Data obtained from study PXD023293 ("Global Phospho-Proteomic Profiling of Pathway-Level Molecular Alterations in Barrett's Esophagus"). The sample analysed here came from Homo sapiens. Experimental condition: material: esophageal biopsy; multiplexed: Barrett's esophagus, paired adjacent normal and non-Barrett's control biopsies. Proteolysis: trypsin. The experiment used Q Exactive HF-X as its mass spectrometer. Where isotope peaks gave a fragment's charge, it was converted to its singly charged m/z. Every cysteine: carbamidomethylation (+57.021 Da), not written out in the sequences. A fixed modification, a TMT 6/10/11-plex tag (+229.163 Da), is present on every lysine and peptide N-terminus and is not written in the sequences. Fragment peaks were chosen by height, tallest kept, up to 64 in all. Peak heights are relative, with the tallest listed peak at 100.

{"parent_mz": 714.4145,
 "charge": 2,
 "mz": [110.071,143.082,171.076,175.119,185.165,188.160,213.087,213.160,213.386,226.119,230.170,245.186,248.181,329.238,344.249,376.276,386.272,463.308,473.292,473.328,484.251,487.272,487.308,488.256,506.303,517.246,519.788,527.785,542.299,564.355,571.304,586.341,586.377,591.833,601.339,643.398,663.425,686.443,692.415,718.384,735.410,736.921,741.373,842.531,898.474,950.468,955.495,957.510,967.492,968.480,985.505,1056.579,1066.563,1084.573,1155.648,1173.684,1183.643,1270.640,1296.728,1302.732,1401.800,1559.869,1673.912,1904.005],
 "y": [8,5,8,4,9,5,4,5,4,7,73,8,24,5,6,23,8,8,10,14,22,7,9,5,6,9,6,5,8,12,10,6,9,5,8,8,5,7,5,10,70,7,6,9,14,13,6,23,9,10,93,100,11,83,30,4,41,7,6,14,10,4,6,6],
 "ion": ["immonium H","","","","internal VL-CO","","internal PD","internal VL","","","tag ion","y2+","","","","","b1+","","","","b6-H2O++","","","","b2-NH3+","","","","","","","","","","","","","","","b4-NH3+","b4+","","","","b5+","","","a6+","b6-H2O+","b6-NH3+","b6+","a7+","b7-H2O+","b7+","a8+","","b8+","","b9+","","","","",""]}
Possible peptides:
1. RHPDYSVVLL (0.99)
PTMs: only the fixed ones
Calculated monoisotopic mass: 1426.8135 Da
Matched intensity: 66%
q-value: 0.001
From protein: Albumin (ALB, P02768)
Position in protein: 361-370
Protein's organism: Homo sapiens
Neutral mass: 1426.814 Da
Cleavage: one end was not made by the enzyme
Order not shown by the fragments: H2-D4